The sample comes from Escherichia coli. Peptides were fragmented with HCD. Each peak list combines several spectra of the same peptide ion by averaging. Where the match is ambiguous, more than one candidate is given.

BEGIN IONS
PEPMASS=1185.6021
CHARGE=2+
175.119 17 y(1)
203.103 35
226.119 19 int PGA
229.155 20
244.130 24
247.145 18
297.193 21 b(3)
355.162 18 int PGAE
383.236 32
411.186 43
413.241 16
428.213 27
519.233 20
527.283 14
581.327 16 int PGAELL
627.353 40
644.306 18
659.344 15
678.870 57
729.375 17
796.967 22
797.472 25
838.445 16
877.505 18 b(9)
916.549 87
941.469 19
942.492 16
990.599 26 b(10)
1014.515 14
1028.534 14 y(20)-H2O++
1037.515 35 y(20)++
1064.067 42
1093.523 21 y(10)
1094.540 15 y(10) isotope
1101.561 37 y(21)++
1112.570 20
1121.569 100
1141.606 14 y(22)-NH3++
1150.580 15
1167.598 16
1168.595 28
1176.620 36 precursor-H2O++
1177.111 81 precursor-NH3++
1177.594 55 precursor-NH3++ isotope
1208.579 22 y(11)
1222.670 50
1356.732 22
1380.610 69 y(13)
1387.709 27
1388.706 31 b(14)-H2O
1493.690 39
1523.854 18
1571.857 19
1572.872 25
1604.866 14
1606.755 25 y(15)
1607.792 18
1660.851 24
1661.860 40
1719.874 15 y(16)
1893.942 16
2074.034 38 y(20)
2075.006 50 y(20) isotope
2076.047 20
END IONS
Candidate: APKPGAELLLGDDESINATMTAR
Estimated confidence: strong, 90%
Mods: none; Calculated monoisotopic mass: 2369.1897 Da; Matched intensity: 38%; Order not fixed by the main ion series: A1-P2, P4-E7, G11-D12, E14-A22